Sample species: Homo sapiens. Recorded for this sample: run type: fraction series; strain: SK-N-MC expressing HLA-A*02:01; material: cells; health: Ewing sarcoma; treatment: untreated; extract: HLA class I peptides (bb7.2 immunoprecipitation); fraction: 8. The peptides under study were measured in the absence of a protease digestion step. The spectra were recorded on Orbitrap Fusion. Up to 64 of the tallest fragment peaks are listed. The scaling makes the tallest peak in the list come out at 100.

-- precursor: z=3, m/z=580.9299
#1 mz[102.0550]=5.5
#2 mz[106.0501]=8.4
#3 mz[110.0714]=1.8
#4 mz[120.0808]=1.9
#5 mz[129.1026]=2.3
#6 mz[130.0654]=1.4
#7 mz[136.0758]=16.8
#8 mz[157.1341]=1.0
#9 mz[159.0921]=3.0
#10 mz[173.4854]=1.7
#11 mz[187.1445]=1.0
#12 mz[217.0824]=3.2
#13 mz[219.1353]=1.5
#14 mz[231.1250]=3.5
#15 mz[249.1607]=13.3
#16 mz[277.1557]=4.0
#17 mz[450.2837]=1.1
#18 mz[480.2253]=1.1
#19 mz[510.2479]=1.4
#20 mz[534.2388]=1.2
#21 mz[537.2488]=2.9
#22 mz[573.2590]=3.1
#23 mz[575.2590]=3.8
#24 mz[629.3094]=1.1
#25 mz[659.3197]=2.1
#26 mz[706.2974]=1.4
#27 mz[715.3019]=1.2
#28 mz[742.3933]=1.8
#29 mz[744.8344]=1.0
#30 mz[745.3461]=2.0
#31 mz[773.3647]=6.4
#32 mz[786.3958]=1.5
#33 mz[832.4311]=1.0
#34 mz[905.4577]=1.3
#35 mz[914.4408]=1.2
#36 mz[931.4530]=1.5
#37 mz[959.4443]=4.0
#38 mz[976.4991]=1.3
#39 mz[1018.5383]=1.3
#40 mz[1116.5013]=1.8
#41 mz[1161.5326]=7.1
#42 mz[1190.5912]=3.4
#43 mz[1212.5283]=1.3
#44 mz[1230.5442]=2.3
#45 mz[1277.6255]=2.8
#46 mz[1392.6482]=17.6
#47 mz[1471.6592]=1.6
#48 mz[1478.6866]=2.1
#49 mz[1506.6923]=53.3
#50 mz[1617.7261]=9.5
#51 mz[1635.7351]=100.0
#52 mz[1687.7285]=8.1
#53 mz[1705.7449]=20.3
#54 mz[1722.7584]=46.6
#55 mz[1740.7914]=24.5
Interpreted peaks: immonium E (102.06), y1 (106.05), immonium H (110.07), immonium F (120.08), immonium Y (136.08), y2-H2O (217.08), a2 (249.16), b2 (277.16), p-NH3^3 (575.26), b6-H2O (786.40), b7 (905.46), b8 (1018.54), b10 (1190.59), b11 (1277.63), b12 (1392.65), b13 (1506.69), b14-H2O (1617.73), b14 (1635.74)
ID: YLFDKHTLGDSDNES
P(correct): 0.99
PTMs: none
Chemical formula: C75H109N19O29
Monoisotopic mass: 1739.7639 Da
Error: +2.3 ppm
Bonds covered: 8 of 14
From protein: Ferritin heavy chain (FTH1, P02794)
Measured neutral mass: 1739.768 Da
Residues the ladder does not order: Y1-L2, F3-T7, G9-D10